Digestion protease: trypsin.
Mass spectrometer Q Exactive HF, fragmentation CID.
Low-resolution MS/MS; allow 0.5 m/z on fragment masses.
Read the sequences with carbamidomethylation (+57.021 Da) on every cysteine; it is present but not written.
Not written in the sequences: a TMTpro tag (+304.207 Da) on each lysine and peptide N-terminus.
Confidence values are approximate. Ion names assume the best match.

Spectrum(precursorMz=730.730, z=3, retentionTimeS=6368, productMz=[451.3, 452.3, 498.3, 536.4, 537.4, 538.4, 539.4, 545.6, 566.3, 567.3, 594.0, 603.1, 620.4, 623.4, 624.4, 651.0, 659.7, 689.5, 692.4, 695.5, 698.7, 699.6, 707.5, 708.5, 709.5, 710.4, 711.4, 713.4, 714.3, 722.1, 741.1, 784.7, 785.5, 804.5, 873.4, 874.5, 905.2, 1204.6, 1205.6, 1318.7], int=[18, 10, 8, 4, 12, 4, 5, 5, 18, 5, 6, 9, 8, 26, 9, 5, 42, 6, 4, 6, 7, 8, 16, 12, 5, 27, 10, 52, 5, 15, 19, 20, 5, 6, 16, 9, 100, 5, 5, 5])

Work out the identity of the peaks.
451.3 [y(1)]; 566.3 [y(2)]; 623.4 [y(3)]; 710.4 [y(4)]; 873.4 [y(5)]; 620.4 [b(3)]; 707.5 [b(4)]; 804.5 [b(5)]; 545.6 [b(8)++]; 1204.6 [b(9)]; 603.1 [b(9)++]; 659.7 [b(10)++]; 741.1 [b(11)++]; 784.7 [b(12)++]; 692.4 [y(4)-H2O]; 689.5 [b(4)-H2O]; 536.4 [b(8)-H2O++]; 594.0 [b(9)-H2O++]; 567.3 [y(2) isotope]; 624.4 [y(3) isotope]; 711.4 [y(4) isotope]; 874.5 [y(5) isotope]; 1205.6 [b(9) isotope]

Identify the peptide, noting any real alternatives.
TLTSPGDLDIYSGDK
Chance of being right: 0.99